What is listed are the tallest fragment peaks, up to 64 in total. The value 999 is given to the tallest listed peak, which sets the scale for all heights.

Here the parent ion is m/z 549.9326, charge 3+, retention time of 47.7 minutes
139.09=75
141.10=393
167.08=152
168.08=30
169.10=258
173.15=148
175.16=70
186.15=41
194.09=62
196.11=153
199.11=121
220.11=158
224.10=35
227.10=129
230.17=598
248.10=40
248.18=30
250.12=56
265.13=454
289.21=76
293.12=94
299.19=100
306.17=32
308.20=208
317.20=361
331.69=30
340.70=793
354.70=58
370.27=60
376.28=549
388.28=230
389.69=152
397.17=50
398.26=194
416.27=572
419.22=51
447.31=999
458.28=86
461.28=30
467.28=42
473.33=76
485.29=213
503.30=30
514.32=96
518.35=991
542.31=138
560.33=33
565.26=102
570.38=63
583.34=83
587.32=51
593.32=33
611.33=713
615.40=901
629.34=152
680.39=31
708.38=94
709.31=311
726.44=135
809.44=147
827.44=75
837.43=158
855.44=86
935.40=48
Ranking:
1) [TMT6plex]-SVS[Phospho]GS[Phospho]PEPAAK[TMT6plex] - probable, 95%
Mods: a TMT 6/10/11-plex tag on the N-terminus, phosphorylation on S3, phosphorylation on S5 and a TMT 6/10/11-plex tag on K11; Share of listed intensity explained: 60%; Bonds covered: 6 of 10; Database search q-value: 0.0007; Protein: Serine/arginine repetitive matrix protein 1 (SRRM1, Q8IYB3); Location: 752-762; Taxon: Homo sapiens; Observed mass: 1646.776 Da; Residues the ladder does not order: S3-E7
Peak labels:
- 141.10: internal PA-CO
- 169.10: internal PA
- 199.11: internal PE-CO
- 227.10: internal PE
- 230.17: tag ion
- 289.21: a1
- 308.20: y4++
- 317.20: b1
- 376.28: y1
- 388.28: a2
- 398.26: b2-H2O
- 416.27: b2
- 447.31: y2
- 485.29: b3-H3PO4
- 518.35: y3
- 542.31: b4-H3PO4
- 565.26: b3-H2O
- 615.40: y4
- 709.31: b5-H3PO4
- 726.44: y5-H2O
- 935.40: b7-H3PO4

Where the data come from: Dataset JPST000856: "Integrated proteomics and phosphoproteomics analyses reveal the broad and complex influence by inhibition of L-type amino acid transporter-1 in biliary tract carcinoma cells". The biological material was derived from Homo sapiens. The sample: strain: HuCCT1; material: biliary tract cancer cells; extract: IMAC phosphopeptide enrichment. Peptides were produced with trypsin as the protease. MS used: Q Exactive.